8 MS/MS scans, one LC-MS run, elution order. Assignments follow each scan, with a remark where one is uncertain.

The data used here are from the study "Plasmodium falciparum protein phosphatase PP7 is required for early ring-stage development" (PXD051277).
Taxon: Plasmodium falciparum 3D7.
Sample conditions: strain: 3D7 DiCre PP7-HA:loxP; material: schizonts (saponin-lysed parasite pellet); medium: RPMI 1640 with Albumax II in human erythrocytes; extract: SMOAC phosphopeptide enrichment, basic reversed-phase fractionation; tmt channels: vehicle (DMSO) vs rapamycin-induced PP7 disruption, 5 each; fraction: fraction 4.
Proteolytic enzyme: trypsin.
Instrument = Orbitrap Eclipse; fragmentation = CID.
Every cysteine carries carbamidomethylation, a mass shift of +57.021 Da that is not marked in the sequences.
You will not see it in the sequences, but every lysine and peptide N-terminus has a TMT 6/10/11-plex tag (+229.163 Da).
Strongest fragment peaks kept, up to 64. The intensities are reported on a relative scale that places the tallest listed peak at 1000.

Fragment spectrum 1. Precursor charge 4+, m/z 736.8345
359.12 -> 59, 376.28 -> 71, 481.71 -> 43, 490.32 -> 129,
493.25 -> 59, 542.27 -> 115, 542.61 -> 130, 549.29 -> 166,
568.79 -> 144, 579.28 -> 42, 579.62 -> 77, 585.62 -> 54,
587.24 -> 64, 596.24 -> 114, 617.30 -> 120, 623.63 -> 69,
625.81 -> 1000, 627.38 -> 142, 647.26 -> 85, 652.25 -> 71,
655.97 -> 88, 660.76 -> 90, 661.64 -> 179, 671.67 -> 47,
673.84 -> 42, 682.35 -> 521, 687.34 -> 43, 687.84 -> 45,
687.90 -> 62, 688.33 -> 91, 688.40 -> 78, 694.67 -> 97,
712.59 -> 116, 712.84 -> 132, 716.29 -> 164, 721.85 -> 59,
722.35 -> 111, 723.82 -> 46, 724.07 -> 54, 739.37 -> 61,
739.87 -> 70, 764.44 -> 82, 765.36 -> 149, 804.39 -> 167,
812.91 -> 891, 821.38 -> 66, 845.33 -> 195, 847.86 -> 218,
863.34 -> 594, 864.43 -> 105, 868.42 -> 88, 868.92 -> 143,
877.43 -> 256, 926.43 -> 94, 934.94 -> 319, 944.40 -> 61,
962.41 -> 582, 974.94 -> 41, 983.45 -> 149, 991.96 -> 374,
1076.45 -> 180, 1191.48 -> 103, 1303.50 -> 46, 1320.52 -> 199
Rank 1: SS[+79.9663]YSEVNDEFNINNEEHHNK
Confidence: toss-up, 45%
Competing matches: S[+79.9663]SYSEVNDEFNINNEEHHNK (toss-up, 45%); SSY[+79.9663]SEVNDEFNINNEEHHNK (long shot, 5%)
Localization is not certain.
What each peak is (top candidate): int(NDE) = 359.12, y1 = 376.28, y2 = 490.32, y10^3 = 493.25, y11^3 = 542.27, y11^3+i = 542.61, b3-H3PO4 = 549.29, y7^2 = 568.79, y8-NH3^2 = 617.30, y13^3 = 623.63, y8^2 = 625.81, y3 = 627.38, b3 = 647.26, y14^3 = 661.64, y9-NH3^2 = 673.84, y9^2 = 682.35, y15^3 = 694.67, b4-H2O = 716.29, y10^2 = 739.37, y10^2+i = 739.87, y4 = 764.44, b5-H3PO4 = 765.36, y11-NH3^2 = 804.39, y11^2 = 812.91, b5-H2O = 845.33, b5 = 863.34, b6-H3PO4 = 864.43, y12-H2O^2 = 868.42, y12-NH3^2 = 868.92, y12^2 = 877.43, y13-NH3^2 = 926.43, y13^2 = 934.94, b6-H2O = 944.40, b6 = 962.41, y14-NH3^2 = 983.45, y14^2 = 991.96, b7 = 1076.45, b8 = 1191.48, b9-NH3 = 1303.50, b9 = 1320.52

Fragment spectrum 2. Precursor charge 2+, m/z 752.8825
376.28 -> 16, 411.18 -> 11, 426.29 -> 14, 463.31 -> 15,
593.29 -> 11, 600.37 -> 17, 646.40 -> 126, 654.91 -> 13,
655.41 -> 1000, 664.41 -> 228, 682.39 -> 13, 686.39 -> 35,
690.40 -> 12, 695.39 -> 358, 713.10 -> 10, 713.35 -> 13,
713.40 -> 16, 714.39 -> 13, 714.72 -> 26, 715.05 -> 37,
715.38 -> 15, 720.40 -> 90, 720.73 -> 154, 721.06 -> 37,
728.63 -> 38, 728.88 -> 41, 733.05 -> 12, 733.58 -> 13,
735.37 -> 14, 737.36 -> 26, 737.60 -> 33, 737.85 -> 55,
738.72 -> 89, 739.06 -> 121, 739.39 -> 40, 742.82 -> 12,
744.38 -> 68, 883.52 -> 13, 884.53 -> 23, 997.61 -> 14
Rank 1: T[+79.9663]LS[+79.9663]LTHSK
Confidence: likely, 70%
Competing matches: T[+79.9663]LSLT[+79.9663]HSK (long shot, 20%)
Localization is not certain.
What each peak is (top candidate): y1 = 376.28, b1 = 411.18, b2-H3PO4 = 426.29, y2 = 463.31, b3-H3PO4 = 593.29, y3 = 600.37, parent-NH3^2 = 744.38, y6-H3PO4 = 883.52

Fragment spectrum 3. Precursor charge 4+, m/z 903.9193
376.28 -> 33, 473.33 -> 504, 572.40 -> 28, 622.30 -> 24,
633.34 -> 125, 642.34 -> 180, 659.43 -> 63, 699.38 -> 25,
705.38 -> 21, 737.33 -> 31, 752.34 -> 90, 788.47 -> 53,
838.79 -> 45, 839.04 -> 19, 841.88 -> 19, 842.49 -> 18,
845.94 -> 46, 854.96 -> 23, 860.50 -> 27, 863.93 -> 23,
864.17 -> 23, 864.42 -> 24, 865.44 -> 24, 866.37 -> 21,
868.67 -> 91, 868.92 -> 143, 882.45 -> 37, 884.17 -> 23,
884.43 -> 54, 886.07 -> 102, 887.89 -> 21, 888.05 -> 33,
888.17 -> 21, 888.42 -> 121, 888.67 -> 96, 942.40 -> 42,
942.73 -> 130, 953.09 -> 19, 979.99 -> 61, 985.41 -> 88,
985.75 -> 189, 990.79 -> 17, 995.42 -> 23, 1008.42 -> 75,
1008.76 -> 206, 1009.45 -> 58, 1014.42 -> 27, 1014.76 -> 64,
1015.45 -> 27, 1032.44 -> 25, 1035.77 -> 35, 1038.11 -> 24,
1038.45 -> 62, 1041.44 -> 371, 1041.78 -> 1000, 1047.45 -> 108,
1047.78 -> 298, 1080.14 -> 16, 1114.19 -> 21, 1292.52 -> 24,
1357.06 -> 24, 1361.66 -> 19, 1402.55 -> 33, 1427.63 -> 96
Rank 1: NQDDRTEHQVDDNNDS[+79.9663]DYLQIESVPK
Confidence: very likely, 85%
Competing matches: none of these (long shot, 15%)
What each peak is: y1 = 376.28, y2 = 473.33, y3 = 572.40, y4 = 659.43, y5 = 788.47, b12^2 = 841.88, b21^3 = 942.40, b21^3+i = 942.73, b22^3 = 985.41, b22^3+i = 985.75, b23^3 = 1014.42, b23^3+i = 1014.76, b24^3 = 1047.45, b24^3+i = 1047.78, b19^2 = 1292.52

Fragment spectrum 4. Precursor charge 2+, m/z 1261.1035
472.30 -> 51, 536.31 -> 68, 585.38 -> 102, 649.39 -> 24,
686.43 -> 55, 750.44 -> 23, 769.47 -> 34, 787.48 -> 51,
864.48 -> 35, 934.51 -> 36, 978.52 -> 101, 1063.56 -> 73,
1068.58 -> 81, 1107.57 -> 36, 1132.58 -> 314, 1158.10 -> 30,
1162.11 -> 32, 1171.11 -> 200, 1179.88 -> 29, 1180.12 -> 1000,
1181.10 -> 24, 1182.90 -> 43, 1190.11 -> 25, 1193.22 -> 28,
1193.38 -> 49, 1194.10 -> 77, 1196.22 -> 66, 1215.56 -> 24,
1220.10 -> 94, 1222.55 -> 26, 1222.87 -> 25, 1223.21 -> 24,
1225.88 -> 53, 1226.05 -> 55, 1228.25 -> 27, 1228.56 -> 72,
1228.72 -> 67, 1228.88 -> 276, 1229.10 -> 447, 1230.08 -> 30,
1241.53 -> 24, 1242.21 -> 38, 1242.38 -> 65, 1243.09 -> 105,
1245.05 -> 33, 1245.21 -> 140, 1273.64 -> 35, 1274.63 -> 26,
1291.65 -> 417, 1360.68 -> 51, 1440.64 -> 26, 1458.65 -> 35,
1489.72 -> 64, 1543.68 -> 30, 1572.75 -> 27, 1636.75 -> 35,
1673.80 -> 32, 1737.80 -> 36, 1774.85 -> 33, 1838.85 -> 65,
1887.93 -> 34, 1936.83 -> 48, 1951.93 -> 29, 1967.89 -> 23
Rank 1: EIITTM[+15.9949]ES[+79.9663]PSENNTICK
Confidence: near certain, 99%
What each peak is: b2 = 472.30, y2 = 536.31, b3 = 585.38, y3 = 649.39, b4 = 686.43, y4 = 750.44, b5-H2O = 769.47, b5 = 787.48, y5 = 864.48, b6 = 934.51, y6 = 978.52, b7 = 1063.56, y7 = 1107.57, b8-H3PO4 = 1132.58, parent-CH4SO^2 = 1229.10, y9-H2O = 1273.64, y9-NH3 = 1274.63, y9 = 1291.65, y10-H3PO4 = 1360.68, y10-H2O = 1440.64, y10 = 1458.65, y11-H3PO4 = 1489.72, b11 = 1543.68, y12-H3PO4 = 1636.75, b13-H3PO4 = 1673.80, y13-H3PO4 = 1737.80, b14-H3PO4 = 1774.85, y14-H3PO4 = 1838.85, b15-H3PO4 = 1887.93, y14 = 1936.83, y15-H3PO4 = 1951.93, b15-H2O = 1967.89

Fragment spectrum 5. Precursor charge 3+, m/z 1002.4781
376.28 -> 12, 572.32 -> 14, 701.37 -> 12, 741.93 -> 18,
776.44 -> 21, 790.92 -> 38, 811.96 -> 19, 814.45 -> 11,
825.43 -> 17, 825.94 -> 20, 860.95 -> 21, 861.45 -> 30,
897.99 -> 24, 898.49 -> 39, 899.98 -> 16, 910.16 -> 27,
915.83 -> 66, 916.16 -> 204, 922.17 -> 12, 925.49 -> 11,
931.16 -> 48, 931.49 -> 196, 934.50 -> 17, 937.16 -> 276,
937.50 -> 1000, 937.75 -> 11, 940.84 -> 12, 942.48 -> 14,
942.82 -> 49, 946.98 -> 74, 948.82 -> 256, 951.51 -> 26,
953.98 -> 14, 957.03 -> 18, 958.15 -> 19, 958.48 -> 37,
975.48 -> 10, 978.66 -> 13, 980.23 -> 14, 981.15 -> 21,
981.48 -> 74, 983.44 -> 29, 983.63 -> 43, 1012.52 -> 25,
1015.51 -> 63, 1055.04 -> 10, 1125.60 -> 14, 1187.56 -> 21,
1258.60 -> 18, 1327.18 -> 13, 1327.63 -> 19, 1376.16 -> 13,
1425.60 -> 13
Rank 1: NVEELES[+79.9663]LKS[+79.9663]AGDTNNM[+15.9949]YK
Confidence: very likely, 90%
What each peak is: y1 = 376.28, b3 = 572.32, b4 = 701.37, b9-H3PO4^2 = 741.93, b9^2 = 790.92, b5 = 814.45, b10-H3PO4^2 = 825.43, b10-H3PO4^2+i = 825.94, b11-H3PO4^2 = 860.95, b11-H3PO4^2+i = 861.45, b6-H2O = 925.49, b13-H3PO4^2 = 946.98, y6-CH4SO = 951.51, parent-CH4SO^3 = 981.15, b7-H3PO4 = 1012.52, y6 = 1015.51, b8-H3PO4 = 1125.60, y8 = 1187.56, y9 = 1258.60, y10 = 1425.60

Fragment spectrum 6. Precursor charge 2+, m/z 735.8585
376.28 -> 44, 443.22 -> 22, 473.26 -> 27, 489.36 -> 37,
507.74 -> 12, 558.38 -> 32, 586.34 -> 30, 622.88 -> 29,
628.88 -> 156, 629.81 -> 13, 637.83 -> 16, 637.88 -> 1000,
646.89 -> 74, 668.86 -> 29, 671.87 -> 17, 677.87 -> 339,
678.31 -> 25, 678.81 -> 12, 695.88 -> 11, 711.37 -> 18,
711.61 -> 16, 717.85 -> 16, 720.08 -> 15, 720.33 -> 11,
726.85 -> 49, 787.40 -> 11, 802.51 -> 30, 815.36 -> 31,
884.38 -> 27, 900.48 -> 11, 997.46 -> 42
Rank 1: S[+79.9663]SSIMS[+79.9663]LK
Confidence: toss-up, 45%
Competing matches: SSS[+79.9663]IMS[+79.9663]LK (long shot, 25%); SS[+79.9663]SIMS[+79.9663]LK (long shot, 25%)
Localization is not certain.
What each peak is (top candidate): y1 = 376.28, b3-H3PO4 = 473.26, y2 = 489.36, y3-H3PO4 = 558.38, b4-H3PO4 = 586.34, parent-H2O^2 = 726.85, y4 = 787.40, y5-H3PO4 = 802.51, b5 = 815.36, b6-H3PO4 = 884.38, y5 = 900.48, b7-H3PO4 = 997.46

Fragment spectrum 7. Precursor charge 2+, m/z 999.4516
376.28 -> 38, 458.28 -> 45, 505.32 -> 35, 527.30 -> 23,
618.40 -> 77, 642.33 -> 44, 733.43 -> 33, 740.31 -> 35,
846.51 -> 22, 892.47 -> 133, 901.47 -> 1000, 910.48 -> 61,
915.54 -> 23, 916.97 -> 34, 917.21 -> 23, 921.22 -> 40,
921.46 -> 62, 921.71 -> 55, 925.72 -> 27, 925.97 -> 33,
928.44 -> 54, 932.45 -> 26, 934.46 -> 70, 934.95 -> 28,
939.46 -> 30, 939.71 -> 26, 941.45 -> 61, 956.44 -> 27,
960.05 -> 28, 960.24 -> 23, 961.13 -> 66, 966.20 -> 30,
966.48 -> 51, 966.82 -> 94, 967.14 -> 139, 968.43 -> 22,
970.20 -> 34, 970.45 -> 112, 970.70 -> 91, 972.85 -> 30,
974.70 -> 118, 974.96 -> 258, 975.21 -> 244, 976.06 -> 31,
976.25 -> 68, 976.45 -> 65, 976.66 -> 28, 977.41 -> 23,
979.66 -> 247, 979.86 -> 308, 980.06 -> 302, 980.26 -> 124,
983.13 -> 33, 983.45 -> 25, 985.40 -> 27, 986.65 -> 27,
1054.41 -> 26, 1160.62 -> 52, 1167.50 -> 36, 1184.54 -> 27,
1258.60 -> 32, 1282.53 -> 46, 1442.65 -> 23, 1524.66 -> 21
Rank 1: IDS[+79.9663]DNMS[+79.9663]IDIEK
Confidence: very likely, 90%
What each peak is: y1 = 376.28, b2 = 458.28, y2 = 505.32, b3-H3PO4 = 527.30, y3 = 618.40, b4-H3PO4 = 642.33, y4 = 733.43, b4 = 740.31, y5 = 846.51, y6-H3PO4 = 915.54, b6 = 985.40, b7-H3PO4 = 1054.41, y8-H3PO4 = 1160.62, b8-H3PO4 = 1167.50, y8 = 1258.60, b9-H3PO4 = 1282.53, y10-H3PO4 = 1442.65, b11-H3PO4 = 1524.66

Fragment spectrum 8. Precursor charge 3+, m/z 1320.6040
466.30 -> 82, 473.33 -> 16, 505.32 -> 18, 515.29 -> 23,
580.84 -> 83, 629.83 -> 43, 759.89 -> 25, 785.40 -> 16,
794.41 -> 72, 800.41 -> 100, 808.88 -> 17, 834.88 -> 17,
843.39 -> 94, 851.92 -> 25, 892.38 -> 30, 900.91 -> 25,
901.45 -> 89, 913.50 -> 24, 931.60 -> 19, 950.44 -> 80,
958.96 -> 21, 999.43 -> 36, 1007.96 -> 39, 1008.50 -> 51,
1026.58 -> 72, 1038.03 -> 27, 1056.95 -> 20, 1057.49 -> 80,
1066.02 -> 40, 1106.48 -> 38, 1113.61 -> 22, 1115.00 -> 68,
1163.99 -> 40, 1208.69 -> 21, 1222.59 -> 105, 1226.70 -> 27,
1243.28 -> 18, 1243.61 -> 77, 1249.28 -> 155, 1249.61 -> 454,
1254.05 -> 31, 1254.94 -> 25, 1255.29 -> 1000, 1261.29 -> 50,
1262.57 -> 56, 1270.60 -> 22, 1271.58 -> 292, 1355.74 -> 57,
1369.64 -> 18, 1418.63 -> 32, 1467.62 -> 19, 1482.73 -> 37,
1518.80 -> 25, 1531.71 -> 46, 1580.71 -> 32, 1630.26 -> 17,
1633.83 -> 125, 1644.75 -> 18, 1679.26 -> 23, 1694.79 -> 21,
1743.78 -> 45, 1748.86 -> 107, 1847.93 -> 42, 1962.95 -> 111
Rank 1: NNLNDLLSLEYDDVDVDS[+79.9663]NEDNDKS[+79.9663]EK
Confidence: near certain, 99%
What each peak is: y4-H3PO4^2 = 466.30, y2 = 505.32, y4^2 = 515.29, y6-H3PO4^2 = 580.84, y6^2 = 629.83, y9-H3PO4^2 = 759.89, b5 = 800.41, y9^2 = 808.88, y10-H3PO4^2 = 843.39, y10^2 = 892.38, y11-H3PO4^2 = 900.91, b6 = 913.50, y4-H3PO4 = 931.60, y12-H3PO4^2 = 950.44, y12^2 = 999.43, y13-H3PO4^2 = 1007.96, b7 = 1026.58, y13^2 = 1056.95, y14-H3PO4^2 = 1057.49, y14^2 = 1106.48, b8 = 1113.61, y15-H3PO4^2 = 1115.00, y15^2 = 1163.99, b9-H2O = 1208.69, b9 = 1226.70, y17-H3PO4^2 = 1254.05, b10 = 1355.74, y20-H3PO4^2 = 1418.63, y20^2 = 1467.62, b11 = 1518.80, y22-H3PO4^2 = 1531.71, y22^2 = 1580.71, b12 = 1633.83, b24^2 = 1644.75, b25-H3PO4^2 = 1679.26, b26-H3PO4^2 = 1743.78, b13 = 1748.86, b14 = 1847.93, b15 = 1962.95